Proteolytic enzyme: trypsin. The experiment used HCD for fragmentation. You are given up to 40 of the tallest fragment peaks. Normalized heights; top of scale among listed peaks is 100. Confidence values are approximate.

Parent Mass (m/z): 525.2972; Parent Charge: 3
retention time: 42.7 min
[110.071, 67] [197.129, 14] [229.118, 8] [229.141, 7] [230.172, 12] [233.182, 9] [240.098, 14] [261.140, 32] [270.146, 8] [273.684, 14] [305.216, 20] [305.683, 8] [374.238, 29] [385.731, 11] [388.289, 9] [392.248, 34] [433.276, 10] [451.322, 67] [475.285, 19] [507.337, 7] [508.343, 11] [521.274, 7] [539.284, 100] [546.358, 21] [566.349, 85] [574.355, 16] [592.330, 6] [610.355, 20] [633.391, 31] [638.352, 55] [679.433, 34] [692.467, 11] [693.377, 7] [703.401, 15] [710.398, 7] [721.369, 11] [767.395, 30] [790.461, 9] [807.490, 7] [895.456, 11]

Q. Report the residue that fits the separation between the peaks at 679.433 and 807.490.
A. The gap is 128.057, which matches glutamine (Q), residue mass 128.059.

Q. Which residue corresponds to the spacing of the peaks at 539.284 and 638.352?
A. A residue mass of 99.068, that of valine (V), matches the observed gap of 99.068.

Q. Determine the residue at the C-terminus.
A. K, that is, lysine.

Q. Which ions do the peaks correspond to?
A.
451.322 y1 +K[TMTpro]
566.349 y2 +D
679.433 y3 +L
807.490 y4 +Q
392.248 b1 +[TMTpro]-S
539.284 b2 +M[Oxidation]
638.352 b3 +V
767.395 b4 +E
895.456 b5 +Q
790.461 y4-NH3
475.285 b2-CH4SO
521.274 b2-H2O
574.355 b3-CH4SO
703.401 b4-CH4SO
610.355 a3
229.118 int. VE
305.216 cleaved tag

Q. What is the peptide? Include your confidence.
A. [TMTpro]-SM[Oxidation]VEQLDK[TMTpro]
Confidence in the match: confident, 99%
Not ruled out: n/a

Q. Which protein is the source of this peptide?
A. BRCA2 and CDKN1A-interacting protein (BCCIP, Q9P287), residues 160 to 167.